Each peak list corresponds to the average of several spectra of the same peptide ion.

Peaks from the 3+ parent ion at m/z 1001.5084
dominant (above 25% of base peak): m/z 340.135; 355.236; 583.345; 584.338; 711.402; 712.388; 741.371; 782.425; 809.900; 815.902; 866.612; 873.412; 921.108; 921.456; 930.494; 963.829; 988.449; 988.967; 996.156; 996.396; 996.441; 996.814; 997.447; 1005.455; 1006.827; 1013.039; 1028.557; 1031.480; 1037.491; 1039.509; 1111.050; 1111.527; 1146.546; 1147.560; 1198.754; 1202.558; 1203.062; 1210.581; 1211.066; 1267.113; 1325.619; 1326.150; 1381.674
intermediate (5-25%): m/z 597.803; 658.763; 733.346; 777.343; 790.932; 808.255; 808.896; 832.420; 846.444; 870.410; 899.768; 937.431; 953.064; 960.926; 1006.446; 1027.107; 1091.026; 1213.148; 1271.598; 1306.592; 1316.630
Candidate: LQLDIQAFVTQEPHPPLEDGIVGDDQK
Chance of being right: 0.90
Mods: none
Calculated monoisotopic mass: 3001.5033 Da
Bond coverage: 11 of 26
Residues the ladder does not order: L1-Q2, P13-K27
Peak labels: 355.236 -> b3; 583.345 -> b5; 711.402 -> b6; 782.425 -> b7; 808.896 -> y15^2; 873.412 -> y16^2; 921.108 -> y25^3; 921.456 -> y25^3 iso1; 937.431 -> y17^2; 1028.557 -> b9; 1037.491 -> y19^2; 1111.050 -> y20^2; 1146.546 -> y21^2; 1210.581 -> y22^2; 1211.066 -> y22^2 iso1; 1267.113 -> y23^2

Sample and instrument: The sample was obtained from Zea mays. Peptides were fragmented with CID.